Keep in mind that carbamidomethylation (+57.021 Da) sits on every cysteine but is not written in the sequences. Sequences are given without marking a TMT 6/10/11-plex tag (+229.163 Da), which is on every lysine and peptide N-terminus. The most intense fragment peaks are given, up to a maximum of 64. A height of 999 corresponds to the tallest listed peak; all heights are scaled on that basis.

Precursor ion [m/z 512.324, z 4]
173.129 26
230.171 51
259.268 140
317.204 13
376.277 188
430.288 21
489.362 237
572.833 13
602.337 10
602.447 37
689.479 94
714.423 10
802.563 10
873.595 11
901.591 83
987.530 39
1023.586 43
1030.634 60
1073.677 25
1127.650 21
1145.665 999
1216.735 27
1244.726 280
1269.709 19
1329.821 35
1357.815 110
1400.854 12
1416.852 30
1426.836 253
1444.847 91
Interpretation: SLNKEDVLSILK (99%)
Modifications: only the fixed ones
Molecular formula: C84[13C]12H167N18[15N]3O26
Bonds covered: 10 of 11
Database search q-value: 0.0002
Source protein: Probable NADH-dependent butanol dehydrogenase 1 (yugJ, O05239)
Protein positions: 373-384
Taxon: Bacillus subtilis
What each peak is:
| m/z | ion |
|---|---|
| 1145.665 | b6 |
| 1244.726 | b7 |
| 1426.836 | b9-H2O |
| 489.362 | y2 |
| 376.277 | y1 |
| 1357.815 | b8 |
| 689.479 | y4 |
| 1444.847 | b9 |
| 901.591 | b4 |
| 1030.634 | b5 |
| 230.171 | tag ion |
| 602.447 | y3 |
| 1329.821 | a8 |
| 1416.852 | a9 |
| 1216.735 | a7 |
| 1127.650 | b6-H2O |
| 430.288 | b2 |
| 317.204 | b1 |
| 873.595 | a4 |
| 602.337 | internal KED |
| 802.563 | y5 |

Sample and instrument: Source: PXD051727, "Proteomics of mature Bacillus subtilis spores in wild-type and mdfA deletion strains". The sample was sourced from Bacillus subtilis PY79. Conditions of this sample: strain: PY79; material: mature spores; extract: high pH reversed-phase peptide fraction; fraction: 7. Digestion: trypsin. The mass spectrometer used for acquisition was Orbitrap Fusion.